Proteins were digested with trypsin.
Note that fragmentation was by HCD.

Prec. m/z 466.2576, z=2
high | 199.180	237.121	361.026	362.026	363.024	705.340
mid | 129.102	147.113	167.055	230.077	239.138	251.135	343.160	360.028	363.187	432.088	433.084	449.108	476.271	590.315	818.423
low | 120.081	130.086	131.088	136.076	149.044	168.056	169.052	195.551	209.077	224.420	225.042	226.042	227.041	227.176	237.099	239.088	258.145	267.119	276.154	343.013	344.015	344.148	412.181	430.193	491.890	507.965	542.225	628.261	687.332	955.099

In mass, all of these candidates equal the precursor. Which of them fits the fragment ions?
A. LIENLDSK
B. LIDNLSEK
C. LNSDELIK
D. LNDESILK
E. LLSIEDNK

Option B: LIDNLSEK. Matched ions (b and y): 4 for A, 8 for B, 3 for C, 3 for D and 4 for E.

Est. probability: 99%
Annotated peaks:
129.102	y1-H2O
130.086	y1-NH3
147.113	y1
199.180	a2
227.176	b2
258.145	y2-H2O
276.154	y2
343.160	int(IDN)
363.187	y3
430.193	int(DNLS)
476.271	y4
590.315	y5
687.332	y6-H2O
705.340	y6
818.423	y7